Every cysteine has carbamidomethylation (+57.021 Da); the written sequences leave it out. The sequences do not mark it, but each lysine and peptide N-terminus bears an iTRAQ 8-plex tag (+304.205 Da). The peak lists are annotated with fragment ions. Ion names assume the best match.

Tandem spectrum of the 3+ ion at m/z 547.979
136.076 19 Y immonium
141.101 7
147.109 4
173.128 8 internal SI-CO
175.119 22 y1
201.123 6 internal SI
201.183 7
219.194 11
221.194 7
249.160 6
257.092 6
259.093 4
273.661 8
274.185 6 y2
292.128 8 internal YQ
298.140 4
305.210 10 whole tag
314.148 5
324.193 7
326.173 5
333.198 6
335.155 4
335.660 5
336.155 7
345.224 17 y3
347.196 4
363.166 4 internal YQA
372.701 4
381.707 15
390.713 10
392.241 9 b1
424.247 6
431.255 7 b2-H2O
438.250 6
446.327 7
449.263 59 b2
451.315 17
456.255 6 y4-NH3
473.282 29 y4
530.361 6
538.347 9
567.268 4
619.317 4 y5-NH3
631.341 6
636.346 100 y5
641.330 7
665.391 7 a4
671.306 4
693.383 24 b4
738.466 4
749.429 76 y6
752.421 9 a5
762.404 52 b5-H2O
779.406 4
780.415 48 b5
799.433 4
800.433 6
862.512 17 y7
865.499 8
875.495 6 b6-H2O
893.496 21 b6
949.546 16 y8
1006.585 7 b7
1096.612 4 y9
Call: SGPFSILYQAVR
Est. probability: 99%
Alternatives: nothing close
Modified residues: only the fixed ones
Monoisotopic mass: 1640.9193 Da
Explained intensity: 72%
Cleavages seen: 11 of 11
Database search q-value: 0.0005
Source protein: Small nuclear ribonucleoprotein Sm D2 (PHATR_33304, B5Y4X5)
Measured neutral mass: 1640.915 Da
Order not fixed by the main ion series: none

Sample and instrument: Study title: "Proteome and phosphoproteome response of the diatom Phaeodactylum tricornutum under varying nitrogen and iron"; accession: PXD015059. organism=Phaeodactylum tricornutum. Sample conditions: material: cells. Digestion enzyme: trypsin. Tandem mass spectra were obtained on LTQ Orbitrap Velos.